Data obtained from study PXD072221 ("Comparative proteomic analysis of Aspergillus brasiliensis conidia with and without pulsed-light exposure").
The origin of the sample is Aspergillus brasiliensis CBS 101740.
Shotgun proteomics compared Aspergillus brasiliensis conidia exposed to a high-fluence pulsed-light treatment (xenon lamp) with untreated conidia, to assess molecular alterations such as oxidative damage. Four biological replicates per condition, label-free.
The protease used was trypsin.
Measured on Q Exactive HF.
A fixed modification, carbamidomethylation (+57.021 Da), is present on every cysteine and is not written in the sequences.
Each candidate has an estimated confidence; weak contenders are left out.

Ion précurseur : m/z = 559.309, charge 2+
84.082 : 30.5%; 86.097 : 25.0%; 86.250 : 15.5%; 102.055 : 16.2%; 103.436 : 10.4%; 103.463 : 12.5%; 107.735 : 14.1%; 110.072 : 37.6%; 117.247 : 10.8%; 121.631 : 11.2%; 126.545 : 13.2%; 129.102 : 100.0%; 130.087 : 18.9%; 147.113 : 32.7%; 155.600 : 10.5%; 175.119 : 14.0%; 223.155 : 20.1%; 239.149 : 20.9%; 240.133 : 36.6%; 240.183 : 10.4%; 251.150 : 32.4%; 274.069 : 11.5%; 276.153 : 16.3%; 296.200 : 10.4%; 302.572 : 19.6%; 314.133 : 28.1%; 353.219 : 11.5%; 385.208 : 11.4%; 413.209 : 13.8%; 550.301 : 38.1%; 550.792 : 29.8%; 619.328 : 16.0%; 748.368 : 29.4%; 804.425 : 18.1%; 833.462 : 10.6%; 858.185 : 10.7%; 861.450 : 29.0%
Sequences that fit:
- QKIETELEK (99%)
Modified residues: none; Calculated monoisotopic mass: 1116.6027 Da; Matched intensity: 57%; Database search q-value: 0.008; Species: Aspergillus brasiliensis; Neutral mass: 1116.603 Da; Residues whose order the peaks leave open: Q1-K2, T5-L7
Labelled peaks: 84.08 is Imm-K-NH3, 86.10 is Imm-L/I, 102.06 is Imm-E, 129.10 is y1-H2O, 130.09 is y1-NH3, 147.11 is y1, 239.15 is b2-H2O, 240.13 is b2-NH3, 276.15 is y2, 353.22 is b3-NH3, 550.30 is precursor-H2O^2, 550.79 is precursor-NH3^2, 619.33 is y5, 748.37 is y6, 861.45 is y7